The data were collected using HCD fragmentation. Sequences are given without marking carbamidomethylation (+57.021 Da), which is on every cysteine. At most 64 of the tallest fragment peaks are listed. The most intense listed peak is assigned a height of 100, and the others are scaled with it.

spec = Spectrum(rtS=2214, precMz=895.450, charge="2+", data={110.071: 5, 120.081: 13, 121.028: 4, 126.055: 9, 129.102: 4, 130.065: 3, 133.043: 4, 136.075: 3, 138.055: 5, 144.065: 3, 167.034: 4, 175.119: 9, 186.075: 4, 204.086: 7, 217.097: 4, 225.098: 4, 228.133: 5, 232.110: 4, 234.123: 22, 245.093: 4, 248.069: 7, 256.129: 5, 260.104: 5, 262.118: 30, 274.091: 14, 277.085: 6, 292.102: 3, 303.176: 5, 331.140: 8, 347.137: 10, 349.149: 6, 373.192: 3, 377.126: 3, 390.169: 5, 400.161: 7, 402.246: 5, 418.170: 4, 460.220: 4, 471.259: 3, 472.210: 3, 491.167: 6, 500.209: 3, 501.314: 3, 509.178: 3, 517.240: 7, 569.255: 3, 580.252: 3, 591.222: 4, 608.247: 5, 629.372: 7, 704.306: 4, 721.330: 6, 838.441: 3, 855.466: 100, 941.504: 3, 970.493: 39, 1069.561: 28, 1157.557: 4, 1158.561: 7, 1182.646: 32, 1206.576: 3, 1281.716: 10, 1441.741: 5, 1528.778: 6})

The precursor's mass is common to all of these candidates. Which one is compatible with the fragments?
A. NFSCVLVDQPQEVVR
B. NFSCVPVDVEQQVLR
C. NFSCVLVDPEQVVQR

The answer is NFSCVLVDPEQVVQR, option C. Matched b and y ions by option: 14 for A, 10 for B and 17 for C.

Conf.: confident
Annotation:
120.08 → imm. F
133.04 → imm. C(cam)
175.12 → y1
228.13 → internal QV
232.11 → internal CV-CO
234.12 → a2
245.09 → b2-NH3
248.07 → internal SC
260.10 → internal CV
262.12 → b2
303.18 → y2
331.14 → b3-H2O
347.14 → internal SCV
349.15 → b3
373.19 → internal CVL
402.25 → y3
460.22 → internal SCVL
491.17 → b4-H2O
501.31 → y4
509.18 → b4
580.25 → a5
591.22 → b5-NH3
608.25 → b5
629.37 → y5
704.31 → b6-NH3
721.33 → b6
855.47 → y7
970.49 → y8
1069.56 → y9
1182.65 → y10
1281.72 → y11
1441.74 → y12
1528.78 → y13